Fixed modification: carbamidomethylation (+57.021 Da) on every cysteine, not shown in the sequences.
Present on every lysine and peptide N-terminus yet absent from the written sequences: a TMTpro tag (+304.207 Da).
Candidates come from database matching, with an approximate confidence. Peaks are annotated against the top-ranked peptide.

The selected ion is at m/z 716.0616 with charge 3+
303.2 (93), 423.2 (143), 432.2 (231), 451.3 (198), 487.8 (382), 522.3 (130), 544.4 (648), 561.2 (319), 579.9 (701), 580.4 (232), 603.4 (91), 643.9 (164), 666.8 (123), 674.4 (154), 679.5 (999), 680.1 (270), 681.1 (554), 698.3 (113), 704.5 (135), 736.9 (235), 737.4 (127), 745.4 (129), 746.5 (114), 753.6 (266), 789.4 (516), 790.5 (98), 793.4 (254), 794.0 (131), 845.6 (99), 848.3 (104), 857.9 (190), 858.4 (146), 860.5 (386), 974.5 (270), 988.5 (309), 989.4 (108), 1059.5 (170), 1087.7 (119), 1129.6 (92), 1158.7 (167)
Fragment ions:
m/z 679.5: b10^2
m/z 579.9: b8^2
m/z 789.4: y6
m/z 860.5: y7
m/z 487.8: b6^2
m/z 561.2: y4
m/z 988.5: y8
m/z 974.5: b6
m/z 793.4: b12^2
m/z 736.9: b11^2
m/z 432.2: y3
m/z 857.9: b13^2
m/z 1059.5: y9
m/z 1158.7: b8
m/z 643.9: b9^2
m/z 674.4: y5
m/z 1087.7: b7
m/z 989.4: y8 iso1
m/z 845.6: b5
m/z 790.5: y6 iso1
m/z 303.2: y2
Sequence: ILSQVELAQADLEEQR
Match confidence: very high, 99%
Mods: only the fixed ones | Elemental formula: C86[13C]7H157N23[15N]2O32 | Monoisotopic mass: 2145.1602 Da | Explained intensity: 61% | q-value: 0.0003 | From protein: Putative LysR-family transcriptional regulator (KY5_1087c, A0A291Q3P1) | Location: 72-87 | Precursor neutral mass: 2145.163 Da | Residues the ladder does not order: I1-V5, Q15-R16

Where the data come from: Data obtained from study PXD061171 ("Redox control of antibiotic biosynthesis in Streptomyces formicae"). The biological source of the sample is Streptomyces formicae. Sample conditions: material: whole-cell biomass; medium: SFM agar; time: 5 days growth. Proteins were cut into peptides with trypsin. Fragmentation by CID; spectra measured on Orbitrap Eclipse. Fragment m/z values are accurate only to about 0.5.